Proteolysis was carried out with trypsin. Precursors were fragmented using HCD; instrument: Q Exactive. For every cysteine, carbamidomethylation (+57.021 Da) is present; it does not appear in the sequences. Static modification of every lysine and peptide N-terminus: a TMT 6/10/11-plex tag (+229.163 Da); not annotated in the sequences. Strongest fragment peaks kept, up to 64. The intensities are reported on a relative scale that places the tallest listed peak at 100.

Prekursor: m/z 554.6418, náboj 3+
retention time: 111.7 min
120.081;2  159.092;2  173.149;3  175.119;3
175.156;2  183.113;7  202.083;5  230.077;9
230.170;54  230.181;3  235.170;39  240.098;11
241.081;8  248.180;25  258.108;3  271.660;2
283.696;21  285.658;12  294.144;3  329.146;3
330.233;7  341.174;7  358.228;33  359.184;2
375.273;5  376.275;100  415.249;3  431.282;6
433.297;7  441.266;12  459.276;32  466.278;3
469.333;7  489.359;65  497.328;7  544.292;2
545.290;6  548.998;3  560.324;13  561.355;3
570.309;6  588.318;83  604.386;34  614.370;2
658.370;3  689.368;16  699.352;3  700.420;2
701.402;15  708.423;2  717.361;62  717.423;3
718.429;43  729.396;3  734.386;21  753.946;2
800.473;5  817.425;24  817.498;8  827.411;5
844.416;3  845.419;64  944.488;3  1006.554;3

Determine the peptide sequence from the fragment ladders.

Charge 3+ and m/z 554.6418 put the neutral mass of the precursor at 1660.904 Da.

Stepping through the y ions from the C-terminus, beginning from water plus a proton (19.018):
y1 376.275: +357.257 = K(+229.16)
y2 489.359: +113.084 = L/I
y3 604.386: +115.027 = D
y4 718.429: +114.043 = N
y5 817.498: +99.069 = V
MH+ minus the last y ion: 844.41 = an unread stretch

The b ladder begins at 1.007 (a proton) and is read from the N-terminus:
b1 358.228: +357.221 = Q with the terminal +229.16
b2 459.276: +101.048 = T
b3 588.318: +129.042 = E
b4 717.361: +129.043 = E
b5 845.419: +128.058 = Q
b6 944.488: +99.069 = V

Matched peptide: QTEEQVNDLK. Calculated mass: 1660.904 Da. The masses do not tell L from I, so that choice is not read from the ladders.

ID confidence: very high, 99%
Fragment annotation:
internal-ND-CO 202.083
internal-ND 230.077
intact tag 230.170
internal-EQ-H2O 240.098
internal-EQ 258.108
internal-VND 329.146
a1 330.233
b1 358.228
y1 376.275
a2 431.282
b2-H2O 441.266
b2 459.276
y2 489.359
a3 560.324
b3-H2O 570.309
b3 588.318
y3 604.386
a4 689.368
b4-H2O 699.352
y4-H2O 700.420
y4-NH3 701.402
b4 717.361
y4 718.429
y5-NH3 800.473
a5 817.425
y5 817.498
b5-H2O 827.411
b5 845.419
b6 944.488